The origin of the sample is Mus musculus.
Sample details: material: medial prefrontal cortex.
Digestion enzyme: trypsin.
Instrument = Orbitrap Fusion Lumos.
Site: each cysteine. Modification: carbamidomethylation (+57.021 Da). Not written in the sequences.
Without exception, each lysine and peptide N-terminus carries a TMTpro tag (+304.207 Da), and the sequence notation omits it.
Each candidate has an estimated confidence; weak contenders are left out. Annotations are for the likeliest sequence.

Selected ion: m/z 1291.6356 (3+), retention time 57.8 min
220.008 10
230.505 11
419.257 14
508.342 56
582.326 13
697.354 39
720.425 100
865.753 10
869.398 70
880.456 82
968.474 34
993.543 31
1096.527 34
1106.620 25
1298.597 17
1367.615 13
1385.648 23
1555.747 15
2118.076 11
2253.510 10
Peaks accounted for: {"508.342": "y2", "720.425": "y4", "880.456": "y5", "993.543": "y6", "1106.620": "y7", "419.257": "b1", "582.326": "b2", "697.354": "b3", "869.398": "b5", "968.474": "b6", "1096.527": "b7", "1298.597": "b9", "1385.648": "b10", "1555.747": "b12", "1367.615": "b10-H2O"}
Peptide: NYDGDVQSDSVAQGYGSLGMMTSVLICPDGK (very likely)
Calculated monoisotopic mass: 3871.8564 Da
Mass error: +7.4 ppm
Source protein: Isocitrate dehydrogenase [NADP] cytoplasmic (Idh1, O88844)
Residues: 271-301
Taxon: Mus musculus
Stretches of unproven order: G4-D5, S8-D9, V11-A12, Q13-V24, P28-D29, G30-K31